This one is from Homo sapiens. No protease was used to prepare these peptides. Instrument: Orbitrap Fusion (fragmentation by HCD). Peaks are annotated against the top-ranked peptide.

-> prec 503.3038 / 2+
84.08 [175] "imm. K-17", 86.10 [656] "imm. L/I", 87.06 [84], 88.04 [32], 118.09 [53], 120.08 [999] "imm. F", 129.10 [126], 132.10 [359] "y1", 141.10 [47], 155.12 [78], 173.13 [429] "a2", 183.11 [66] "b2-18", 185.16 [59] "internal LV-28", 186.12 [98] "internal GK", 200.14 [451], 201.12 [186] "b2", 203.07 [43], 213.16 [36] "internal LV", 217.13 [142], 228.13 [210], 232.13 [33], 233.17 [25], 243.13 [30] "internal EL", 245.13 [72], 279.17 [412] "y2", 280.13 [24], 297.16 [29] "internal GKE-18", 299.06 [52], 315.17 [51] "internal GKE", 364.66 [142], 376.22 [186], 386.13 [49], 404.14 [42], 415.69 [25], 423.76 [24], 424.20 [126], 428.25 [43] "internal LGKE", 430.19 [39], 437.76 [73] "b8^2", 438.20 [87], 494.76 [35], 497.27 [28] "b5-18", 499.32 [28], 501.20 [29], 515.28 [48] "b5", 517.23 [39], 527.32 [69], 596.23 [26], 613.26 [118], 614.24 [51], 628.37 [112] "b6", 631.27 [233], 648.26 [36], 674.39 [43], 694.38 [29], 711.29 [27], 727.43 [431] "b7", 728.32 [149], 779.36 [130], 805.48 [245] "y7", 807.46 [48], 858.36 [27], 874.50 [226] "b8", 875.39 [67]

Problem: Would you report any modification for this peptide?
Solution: None to report.

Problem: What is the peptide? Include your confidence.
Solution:
- SLGKELVFL, probability 99%

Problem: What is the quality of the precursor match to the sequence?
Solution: A theoretical m/z of 503.3026 puts the error at +2.4 ppm.

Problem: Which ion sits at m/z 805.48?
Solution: The peak at m/z 805.48 is y7: the last 7 residues (GKELVFL), charge 1+.

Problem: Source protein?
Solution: BLOC-3 complex member HPS4 (HPS4, Q9NQG7), residues 355 to 363.